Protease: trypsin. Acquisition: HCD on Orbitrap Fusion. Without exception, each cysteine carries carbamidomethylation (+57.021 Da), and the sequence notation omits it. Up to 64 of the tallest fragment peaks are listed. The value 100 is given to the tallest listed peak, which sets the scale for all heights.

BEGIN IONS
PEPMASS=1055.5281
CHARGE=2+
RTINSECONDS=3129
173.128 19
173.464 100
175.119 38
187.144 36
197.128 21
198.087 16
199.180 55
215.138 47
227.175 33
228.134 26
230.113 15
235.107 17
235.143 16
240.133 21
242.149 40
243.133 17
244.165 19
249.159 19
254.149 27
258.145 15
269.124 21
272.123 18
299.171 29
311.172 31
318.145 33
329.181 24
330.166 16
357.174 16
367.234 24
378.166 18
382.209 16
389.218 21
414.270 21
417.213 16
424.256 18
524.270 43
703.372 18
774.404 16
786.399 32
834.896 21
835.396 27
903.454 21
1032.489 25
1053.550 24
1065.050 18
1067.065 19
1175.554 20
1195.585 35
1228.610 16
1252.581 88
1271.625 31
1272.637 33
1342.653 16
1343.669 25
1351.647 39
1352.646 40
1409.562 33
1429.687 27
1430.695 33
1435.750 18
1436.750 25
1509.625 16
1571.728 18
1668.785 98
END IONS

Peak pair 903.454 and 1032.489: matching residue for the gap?
A difference of 129.035 is observed; it matches glutamate (E), residue mass 129.043.

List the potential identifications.
LIGSAPGYVGYEEAGQLTER
Probability correct: 99%

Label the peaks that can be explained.
175.119 y(1), 703.372 y(6), 774.404 y(7), 903.454 y(8), 1032.489 y(9), 1252.581 y(11), 1351.647 y(12), 1571.728 y(14), 1668.785 y(15), 834.896 y(15) 2+, 227.175 b(2), 424.256 b(5)-H2O, 199.180 a(2), 240.133 internal IGS-H2O, 258.145 internal IGS, 299.171 internal GQL, 318.145 internal PGY, 329.181 internal IGSA, 417.213 internal PGYV, 835.396 y(15) 2+ 13C, 1352.646 y(12) 13C

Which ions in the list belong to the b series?
b2.

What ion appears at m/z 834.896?
The peak at m/z 834.896 is y(15) 2+: the last 15 residues (PGYVGYEEAGQLTER), charge 2+.